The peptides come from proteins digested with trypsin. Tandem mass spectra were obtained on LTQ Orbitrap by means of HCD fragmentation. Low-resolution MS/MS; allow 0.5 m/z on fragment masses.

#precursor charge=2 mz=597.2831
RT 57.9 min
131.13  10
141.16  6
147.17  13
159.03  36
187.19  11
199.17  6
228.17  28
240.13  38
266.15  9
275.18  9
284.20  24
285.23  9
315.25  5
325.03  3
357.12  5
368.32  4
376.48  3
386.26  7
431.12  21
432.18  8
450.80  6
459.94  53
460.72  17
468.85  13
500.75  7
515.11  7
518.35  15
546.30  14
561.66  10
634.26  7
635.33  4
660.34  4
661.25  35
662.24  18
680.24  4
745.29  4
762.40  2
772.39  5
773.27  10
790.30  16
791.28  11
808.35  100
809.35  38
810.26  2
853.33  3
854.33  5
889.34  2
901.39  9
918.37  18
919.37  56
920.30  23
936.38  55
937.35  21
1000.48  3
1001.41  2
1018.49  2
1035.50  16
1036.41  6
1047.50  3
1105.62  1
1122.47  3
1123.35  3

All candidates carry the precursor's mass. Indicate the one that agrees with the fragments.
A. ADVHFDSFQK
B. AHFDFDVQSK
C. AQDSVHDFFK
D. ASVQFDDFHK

D = ASVQFDDFHK. For the b and y ions, the match counts are 11 for A, 4 for B, 7 for C and 15 for D.

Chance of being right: 99%
Peak identities: 131.13 = a2, 141.16 = b2-H2O, 147.17 = y1, 159.03 = b2, 240.13 = b3-H2O, 266.15 = y2-H2O, 284.20 = y2, 368.32 = b4-H2O, 386.26 = b4, 431.12 = y3, 432.18 = y3 isotope, 459.94 = y7-H2O(2+), 468.85 = y7(2+), 518.35 = y8(2+), 546.30 = y4, 561.66 = y9(2+), 661.25 = y5, 662.24 = y5 isotope, 745.29 = b7-H2O, 790.30 = y6-H2O, 808.35 = y6, 809.35 = y6 isotope, 918.37 = y7-H2O, 919.37 = y7-NH3, 920.30 = y7-NH3 isotope, 936.38 = y7, 937.35 = y7 isotope, 1018.49 = y8-NH3, 1035.50 = y8, 1036.41 = y8 isotope, 1047.50 = b9, 1122.47 = y9, 1123.35 = y9 isotope